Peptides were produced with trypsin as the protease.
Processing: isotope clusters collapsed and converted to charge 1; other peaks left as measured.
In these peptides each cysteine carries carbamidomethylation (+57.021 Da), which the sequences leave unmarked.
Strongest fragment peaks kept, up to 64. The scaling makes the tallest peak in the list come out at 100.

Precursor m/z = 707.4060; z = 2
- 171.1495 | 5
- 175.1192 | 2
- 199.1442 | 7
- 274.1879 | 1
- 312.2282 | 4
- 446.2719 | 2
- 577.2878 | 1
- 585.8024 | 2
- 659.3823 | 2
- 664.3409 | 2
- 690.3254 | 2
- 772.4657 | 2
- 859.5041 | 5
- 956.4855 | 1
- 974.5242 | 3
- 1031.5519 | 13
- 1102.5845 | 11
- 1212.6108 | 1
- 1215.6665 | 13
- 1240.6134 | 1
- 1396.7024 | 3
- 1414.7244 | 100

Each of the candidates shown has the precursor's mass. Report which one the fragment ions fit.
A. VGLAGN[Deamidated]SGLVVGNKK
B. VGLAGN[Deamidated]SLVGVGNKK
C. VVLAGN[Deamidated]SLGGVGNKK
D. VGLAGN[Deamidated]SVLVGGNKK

C, that is, VVLAGN[Deamidated]SLGGVGNKK. A count of matched b and y ions gives 1 for A, 1 for B, 10 for C and 1 for D.

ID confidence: very high
Peak identities:
- 171.15: a2
- 199.14: b2
- 312.23: b3
- 446.27: y4
- 659.38: y7
- 772.47: y8
- 859.50: y9
- 974.52: y10
- 1031.55: y11
- 1102.58: y12
- 1215.67: y13